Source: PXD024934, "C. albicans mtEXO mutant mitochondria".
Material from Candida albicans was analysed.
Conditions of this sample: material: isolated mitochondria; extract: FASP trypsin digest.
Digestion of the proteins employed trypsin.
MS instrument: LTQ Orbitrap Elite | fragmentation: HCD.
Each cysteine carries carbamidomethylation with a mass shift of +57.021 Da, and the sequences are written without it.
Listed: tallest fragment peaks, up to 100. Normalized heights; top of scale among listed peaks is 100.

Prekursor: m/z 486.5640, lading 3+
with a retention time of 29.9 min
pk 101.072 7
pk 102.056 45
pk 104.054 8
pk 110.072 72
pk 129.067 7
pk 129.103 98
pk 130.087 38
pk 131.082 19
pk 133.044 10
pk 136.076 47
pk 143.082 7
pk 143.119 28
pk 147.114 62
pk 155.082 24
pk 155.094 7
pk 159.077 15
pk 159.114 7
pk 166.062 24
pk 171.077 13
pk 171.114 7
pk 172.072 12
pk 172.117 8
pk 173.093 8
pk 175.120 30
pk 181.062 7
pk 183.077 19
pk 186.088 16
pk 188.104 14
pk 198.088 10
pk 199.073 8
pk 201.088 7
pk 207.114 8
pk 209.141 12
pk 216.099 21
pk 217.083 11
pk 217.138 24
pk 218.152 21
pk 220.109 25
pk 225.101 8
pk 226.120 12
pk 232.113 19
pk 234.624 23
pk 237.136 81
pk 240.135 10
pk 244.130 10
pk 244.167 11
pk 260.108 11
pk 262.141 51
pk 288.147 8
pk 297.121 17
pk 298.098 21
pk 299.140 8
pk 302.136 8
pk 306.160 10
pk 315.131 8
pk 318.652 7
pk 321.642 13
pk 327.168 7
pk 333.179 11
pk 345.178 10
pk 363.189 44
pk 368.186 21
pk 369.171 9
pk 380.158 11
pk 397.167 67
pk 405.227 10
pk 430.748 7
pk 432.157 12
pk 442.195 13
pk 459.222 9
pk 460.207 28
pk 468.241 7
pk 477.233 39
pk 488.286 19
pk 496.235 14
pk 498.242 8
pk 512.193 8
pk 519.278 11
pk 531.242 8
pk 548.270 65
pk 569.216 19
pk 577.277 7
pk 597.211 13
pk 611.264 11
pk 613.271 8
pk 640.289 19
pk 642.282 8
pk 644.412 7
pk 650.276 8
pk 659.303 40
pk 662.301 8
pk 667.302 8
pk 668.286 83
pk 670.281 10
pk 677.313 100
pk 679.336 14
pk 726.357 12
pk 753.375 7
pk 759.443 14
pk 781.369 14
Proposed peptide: VHCVDGIEANTDK
Probability correct: 99%
Other candidates: n/a
Mods: only the fixed ones
Calculated mass: 1456.6616 Da
Intensity explained: 66%
Backbone bonds with an ion: 11 of 12
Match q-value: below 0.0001
Protein: fumarate hydratase (FUM12, A0A1D8PKV4)
Residues: 410-422
Assignments:
- 147.114: y(1)
- 262.141: y(2)
- 363.189: y(3)
- 477.233: y(4)
- 548.270: y(5)
- 677.313: y(6)
- 237.136: b(2)
- 397.167: b(3)
- 496.235: b(4)
- 611.264: b(5)
- 668.286: b(6)
- 781.369: b(7)
- 129.103: y(1)-H2O
- 130.087: y(1)-NH3
- 244.130: y(2)-H2O
- 345.178: y(3)-H2O
- 173.093: y(3)-H2O++
- 459.222: y(4)-H2O
- 460.207: y(4)-NH3
- 531.242: y(5)-NH3
- 659.303: y(6)-H2O
- 650.276: b(6)-H2O
- 209.141: a(2)
- 369.171: a(3)
- 468.241: a(4)
- 640.289: a(6)
- 753.375: a(7)
- 143.119: internal-GI-CO
- 171.114: internal-GI
- 183.077: internal-EA-H2O
- 186.088: internal-AN
- 188.104: internal-NT-CO
- 198.088: internal-NT-H2O
- 199.073: internal-TD-H2O
- 201.088: internal-EA
- 216.099: internal-NT
- 217.083: internal-TD
- 232.113: internal-CV-CO
- 260.108: internal-CV
- 297.121: internal-EAN-H2O
- 298.098: internal-HC
- 315.131: internal-EAN
- 432.157: internal-CVDG
- 512.193: internal-HCVD
- 102.056: imm E
- 110.072: imm H
- 133.044: imm C(cam)